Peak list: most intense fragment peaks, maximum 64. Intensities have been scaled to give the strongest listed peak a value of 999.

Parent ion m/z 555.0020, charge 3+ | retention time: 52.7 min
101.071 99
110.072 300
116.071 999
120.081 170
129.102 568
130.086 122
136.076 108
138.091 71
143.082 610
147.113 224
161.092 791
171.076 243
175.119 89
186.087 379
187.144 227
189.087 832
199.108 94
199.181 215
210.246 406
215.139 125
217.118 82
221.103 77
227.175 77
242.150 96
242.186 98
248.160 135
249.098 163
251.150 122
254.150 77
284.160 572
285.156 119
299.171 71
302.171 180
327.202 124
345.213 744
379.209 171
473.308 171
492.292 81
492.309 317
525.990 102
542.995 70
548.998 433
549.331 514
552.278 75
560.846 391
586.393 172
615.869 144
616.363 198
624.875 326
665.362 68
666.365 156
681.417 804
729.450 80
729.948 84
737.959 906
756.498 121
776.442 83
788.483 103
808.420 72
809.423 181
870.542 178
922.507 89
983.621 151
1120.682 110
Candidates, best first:
1. STLLQHLNGLLKPTK (confident)
Modified residues: none | Theoretical neutral mass: 1661.9828 Da | Precursor error: +0.8 ppm | From protein: Energy-coupling factor transporter ATP-binding protein EcfA2 (ecfAB, P70970) | Residues: 34-48 | Protein's organism: Bacillus subtilis | Order taken from the database: G9-L10
Marked peaks: imm Q at 101.071, imm H at 110.072, y2-NH3++ at 116.071, y1-H2O at 129.102, y1-NH3 at 130.086, y1 at 147.113, a2 at 161.092, b2-H2O at 171.076, internal TL-CO at 187.144, b2 at 189.087, internal PT at 199.108, internal LL-CO at 199.181, internal TL at 215.139, internal LL at 227.175, internal LQ at 242.150, internal LK at 242.186, y2 at 248.160, internal HL at 251.150, b3-H2O at 284.160, internal LNG at 285.156, b3 at 302.171, y3-H2O at 327.202, y3 at 345.213, internal LQH at 379.209, y4 at 473.308, internal LLQH at 492.292, y13+++ at 492.309, y14+++ at 525.990, precursor-H2O+++ at 548.998, precursor-NH3+++ at 549.331, y10++ at 560.846, y5 at 586.393, y11-H2O++ at 615.869, y11-NH3++ at 616.363, y11++ at 624.875, y12++ at 681.417, y13-NH3++ at 729.450, y13-NH3++ isotope at 729.948, y13++ at 737.959, y7 at 756.498, y14++ at 788.483, y8 at 870.542, y9 at 983.621, y10 at 1120.682

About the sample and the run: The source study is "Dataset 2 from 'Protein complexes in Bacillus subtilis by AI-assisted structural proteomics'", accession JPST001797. The analysed material came from Bacillus subtilis subsp. subtilis str. 168. Whole-cell crosslinking mass spectrometry maps protein-protein interactions in Bacillus subtilis. Cells were crosslinked in suspension with the cleavable crosslinker DSSO, lysed, and this dataset covers the cell debris (insoluble) proteome, digested, enriched and fractionated by strong cation exchange and peptide size exclusion chromatography. Interactions were used to validate AlphaFold-Multimer structural models. Sample details: strain: 168; material: cell debris (insoluble fraction); treatment: in-cell crosslinking with DSSO; fraction: SCX 14. Enzyme used for proteolysis: trypsin. Run on Q Exactive HF.